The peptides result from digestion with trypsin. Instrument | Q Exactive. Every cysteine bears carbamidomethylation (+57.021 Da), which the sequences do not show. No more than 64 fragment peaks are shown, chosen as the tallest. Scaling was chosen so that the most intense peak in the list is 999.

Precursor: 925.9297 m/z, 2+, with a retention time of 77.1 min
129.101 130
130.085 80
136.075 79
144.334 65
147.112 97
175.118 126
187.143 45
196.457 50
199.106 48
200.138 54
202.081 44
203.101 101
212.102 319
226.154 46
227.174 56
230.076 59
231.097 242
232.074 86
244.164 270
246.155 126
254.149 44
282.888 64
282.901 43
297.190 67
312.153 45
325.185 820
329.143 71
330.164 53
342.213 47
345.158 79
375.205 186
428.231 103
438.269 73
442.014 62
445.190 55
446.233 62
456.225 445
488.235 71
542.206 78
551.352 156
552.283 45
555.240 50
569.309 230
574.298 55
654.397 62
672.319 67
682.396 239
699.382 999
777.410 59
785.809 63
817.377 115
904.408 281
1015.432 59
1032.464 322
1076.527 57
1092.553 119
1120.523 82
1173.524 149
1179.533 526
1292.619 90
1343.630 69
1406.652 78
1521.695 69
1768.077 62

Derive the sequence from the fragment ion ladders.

Charge 2+ and m/z 925.9297 put the neutral mass of the precursor at 1849.845 Da.

Beginning at water plus a proton (19.018), read the y ions from the C-terminus:
y1 175.118: +156.100 = R
y2 246.155: +71.037 = A
y4 446.233: +200.078 = possibly A + E
y5 574.298: +128.065 = Q
y7 817.377: +243.079 = possibly D + Q, or E + N
y8 904.408: +87.031 = S
y9 1032.464: +128.056 = Q
y10 1179.533: +147.069 = F
y11 1292.619: +113.086 = L/I
y12 1406.652: +114.033 = N
y13 1521.695: +115.043 = D
From the final y ion to the full peptide (MH+): 329.16 = residues not identified by this step

In the b series, reading runs from the N-terminus and begins at a proton (1.007):
b2 231.097: +230.090 = possibly E + T, or M + V
b3 330.164: +99.067 = V
b4 445.190: +115.026 = D
b6 672.319: +227.129 = possibly A + R, or L/I + N, or Q + V

Putting the steps together: (230.090 Da)VDNLFQS(243.079 Da)Q(200.078 Da)AR. This is not a full sequence. I and L are not distinguished.

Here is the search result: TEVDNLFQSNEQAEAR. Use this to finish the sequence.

- TE: calculated 230.090, observed 230.090
- NE: calculated 243.086, observed 243.079
- AE: calculated 200.080, observed 200.078
Its calculated mass is 1849.844 Da, and the precursor gives 1849.845.

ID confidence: secure
Peak identities:
ion	m/z
y1	175.118
y2	246.155
y4	446.233
y5	574.298
y7	817.377
y8	904.408
y9	1032.464
y10	1179.533
y11	1292.619
y12	1406.652
y13	1521.695
b2	231.097
b3	330.164
b4	445.190
b6	672.319
y9-NH3	1015.432
b3-H2O	312.153
b5-NH3	542.206
a2	203.101
int. VDN	329.143